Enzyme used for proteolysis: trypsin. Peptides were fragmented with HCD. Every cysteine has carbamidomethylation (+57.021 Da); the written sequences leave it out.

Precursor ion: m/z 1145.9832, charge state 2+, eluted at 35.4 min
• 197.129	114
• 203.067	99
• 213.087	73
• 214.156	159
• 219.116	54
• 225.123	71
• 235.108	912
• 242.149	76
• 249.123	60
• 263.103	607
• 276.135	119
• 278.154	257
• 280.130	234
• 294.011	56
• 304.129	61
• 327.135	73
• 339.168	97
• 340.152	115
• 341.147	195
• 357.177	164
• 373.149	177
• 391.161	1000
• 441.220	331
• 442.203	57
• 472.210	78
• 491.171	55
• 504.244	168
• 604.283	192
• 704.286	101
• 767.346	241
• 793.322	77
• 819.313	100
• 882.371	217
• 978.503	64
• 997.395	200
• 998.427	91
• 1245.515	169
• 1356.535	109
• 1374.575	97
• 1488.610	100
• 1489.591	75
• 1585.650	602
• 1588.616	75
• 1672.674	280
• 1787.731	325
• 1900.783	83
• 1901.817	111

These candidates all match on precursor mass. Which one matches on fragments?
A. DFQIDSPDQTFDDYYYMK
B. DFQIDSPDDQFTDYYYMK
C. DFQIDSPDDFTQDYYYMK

(A)
The counts of b and y ions that match are 16 for A, 14 for B and 14 for C.

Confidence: 0.99
Identified fragments:
278.154 y2
441.220 y3
604.283 y4
767.346 y5
882.371 y6
997.395 y7
1245.515 y9
1488.610 y11
1585.650 y12
793.322 y12²⁺
1672.674 y13
1787.731 y14
1900.783 y15
263.103 b2
391.161 b3
504.244 b4
1356.535 y10-NH3
373.149 b3-H2O
235.108 a2
203.067 internal-DS
213.087 internal-PD
214.156 internal-QI-CO
242.149 internal-QI
249.123 internal-TF
276.135 internal-FQ
327.135 internal-YY
341.147 internal-PDQ
357.177 internal-QID
704.286 internal-PDQTFD